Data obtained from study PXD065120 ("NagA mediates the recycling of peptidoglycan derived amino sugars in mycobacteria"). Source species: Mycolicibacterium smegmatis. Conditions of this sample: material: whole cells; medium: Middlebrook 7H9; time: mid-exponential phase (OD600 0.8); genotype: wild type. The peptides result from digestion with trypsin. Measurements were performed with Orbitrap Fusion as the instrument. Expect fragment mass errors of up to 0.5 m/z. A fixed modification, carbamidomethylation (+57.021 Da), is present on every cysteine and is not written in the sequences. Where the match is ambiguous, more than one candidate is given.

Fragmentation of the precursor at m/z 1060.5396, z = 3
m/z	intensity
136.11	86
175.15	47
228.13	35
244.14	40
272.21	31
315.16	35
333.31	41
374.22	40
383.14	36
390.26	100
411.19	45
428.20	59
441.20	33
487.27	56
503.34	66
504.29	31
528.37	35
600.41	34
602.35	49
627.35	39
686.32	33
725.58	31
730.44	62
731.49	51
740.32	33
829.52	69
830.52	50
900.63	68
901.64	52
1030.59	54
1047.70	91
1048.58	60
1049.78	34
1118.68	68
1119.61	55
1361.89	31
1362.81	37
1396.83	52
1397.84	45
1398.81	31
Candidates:
* ALANANMTIGDIDLYEINEAFAVQVLGSAR (confidence 0.90)
PTMs: none
Matched intensity: 51%
Cleavages seen: 13 of 29
Source protein: Beta-ketoadipyl CoA thiolase (MSMEG_5273, A0R2Y1)
Observed mass: 3178.597 Da
Interpreted peaks:
* 390.26 = y4
* 1047.70 = y10
* 136.11 = imm. Y
* 829.52 = y8
* 900.63 = y9
* 1118.68 = y11
* 503.34 = y5
* 730.44 = y7
* 1048.58 = y10 M+1
* 1119.61 = y11 M+1
* 602.35 = y6
* 175.15 = y1
* 333.31 = y3
* 228.13 = a3 or y2-H2O
* 441.20 = b5
* 686.32 = b7
* 1361.89 = y13